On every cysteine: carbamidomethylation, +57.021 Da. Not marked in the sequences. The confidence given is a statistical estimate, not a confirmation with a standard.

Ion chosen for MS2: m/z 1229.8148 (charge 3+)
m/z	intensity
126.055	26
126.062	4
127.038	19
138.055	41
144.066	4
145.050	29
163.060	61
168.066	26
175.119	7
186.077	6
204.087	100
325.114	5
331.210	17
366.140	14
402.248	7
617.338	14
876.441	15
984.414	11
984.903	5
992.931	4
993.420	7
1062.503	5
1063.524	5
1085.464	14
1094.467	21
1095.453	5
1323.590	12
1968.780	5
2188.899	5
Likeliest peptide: QCN(+1702.58)GTTTCWCVNTAGVR 0.90
Formula: C142H231N29O78S3; Theoretical neutral mass: 3686.4163 Da; Precursor mass error: +1.7 ppm; Explained intensity: 59%; Backbone bonds with an ion: 7 of 16; Neutral mass: 3686.423 Da
Explained peaks: 175.119 [y1] | 331.210 [y3] | 402.248 [y4] | 617.338 [y6] | 876.441 [y8] | 1062.503 [y9] | 1323.590 [y11] | 138.055 [oxonium HexNAc fragment] | 144.066 [oxonium HexNAc fragment] | 168.066 [oxonium HexNAc-2H2O] | 186.077 [oxonium HexNAc-H2O] | 204.087 [oxonium HexNAc] | 366.140 [oxonium HexHexNAc] | 992.931 [Y0++] | 1094.467 [Y1++]

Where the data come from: organism=Canis lupus familiaris. The sample: strain: MDCK; material: small extracellular vesicles (100,000 g pellet) from conditioned medium; medium: culture medium without fetal bovine serum. Peptides were generated by digestion with trypsin. Instrument of acquisition: Q Exactive.